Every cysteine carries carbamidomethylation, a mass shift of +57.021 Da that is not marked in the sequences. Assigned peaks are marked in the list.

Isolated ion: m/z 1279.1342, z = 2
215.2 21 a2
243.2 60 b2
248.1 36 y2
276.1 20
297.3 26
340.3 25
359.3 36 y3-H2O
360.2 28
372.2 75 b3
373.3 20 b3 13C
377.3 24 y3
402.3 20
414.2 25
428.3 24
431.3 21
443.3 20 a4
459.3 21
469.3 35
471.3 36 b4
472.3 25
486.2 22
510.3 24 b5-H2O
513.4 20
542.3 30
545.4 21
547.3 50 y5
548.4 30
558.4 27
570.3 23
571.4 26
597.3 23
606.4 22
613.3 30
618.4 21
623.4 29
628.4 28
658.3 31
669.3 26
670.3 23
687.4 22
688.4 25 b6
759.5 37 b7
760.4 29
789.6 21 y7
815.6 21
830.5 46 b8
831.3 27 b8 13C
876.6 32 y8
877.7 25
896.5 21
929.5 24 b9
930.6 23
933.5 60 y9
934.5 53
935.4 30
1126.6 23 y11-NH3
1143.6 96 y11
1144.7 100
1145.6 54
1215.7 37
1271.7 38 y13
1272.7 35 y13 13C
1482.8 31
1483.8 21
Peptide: LEEVGCAAVM(+15.99)PLGAPIGSNQGLETK
P(correct): 0.99
Competing matches: none
Modifications: oxidation on M10
Chemical formula: C108H181N29O38S2
Monoisotopic mass: 2556.2564 Da
Intensity explained: 43%
Bond coverage: 15 of 24

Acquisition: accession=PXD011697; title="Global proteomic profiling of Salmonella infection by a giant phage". Digestion: trypsin. The instrument in this experiment was Orbitrap Fusion Lumos. Fragment masses are of low resolution, good to about 0.5 m/z.